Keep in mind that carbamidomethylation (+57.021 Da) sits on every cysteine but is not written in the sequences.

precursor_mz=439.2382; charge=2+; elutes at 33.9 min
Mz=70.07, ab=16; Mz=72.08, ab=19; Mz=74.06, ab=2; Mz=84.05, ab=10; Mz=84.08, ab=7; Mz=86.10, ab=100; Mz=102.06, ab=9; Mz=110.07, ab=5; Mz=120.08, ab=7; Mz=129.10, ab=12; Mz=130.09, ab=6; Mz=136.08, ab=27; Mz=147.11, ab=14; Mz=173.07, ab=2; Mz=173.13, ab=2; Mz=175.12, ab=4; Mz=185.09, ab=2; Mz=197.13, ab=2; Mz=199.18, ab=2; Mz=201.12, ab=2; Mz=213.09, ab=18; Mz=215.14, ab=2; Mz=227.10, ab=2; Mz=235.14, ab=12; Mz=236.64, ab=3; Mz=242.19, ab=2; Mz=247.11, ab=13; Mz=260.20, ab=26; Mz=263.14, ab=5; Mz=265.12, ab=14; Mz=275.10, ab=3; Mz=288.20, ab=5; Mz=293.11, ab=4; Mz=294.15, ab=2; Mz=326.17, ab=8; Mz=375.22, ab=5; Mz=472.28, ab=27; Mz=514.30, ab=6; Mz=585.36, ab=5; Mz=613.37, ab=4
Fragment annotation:
147.11,y1
260.20,y2
375.22,y3
472.28,y4
236.64,y4++
585.36,y5
293.11,b2
129.10,y1-H2O
130.09,y1-NH3
242.19,y2-H2O
275.10,b2-H2O
102.06,a1
265.12,a2
185.09,internal PD-CO
213.09,internal PD
326.17,internal LPD
70.07,imm(P)
84.05,imm(E-H2O)
84.08,imm(K-NH3)
86.10,imm(L/I)
136.08,imm(Y)
Rank 1: EYLPDIK 99%
PTMs: none | Molecular formula: C41H64N8O13 | Calculated mass: 876.4593 Da | Explained intensity: 77% | Backbone bonds with an ion: 5 of 6 | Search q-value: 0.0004 | Measured neutral mass: 876.462 Da | Order taken from the database: E1-Y2

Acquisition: Digestion: trypsin. Fragmented by HCD.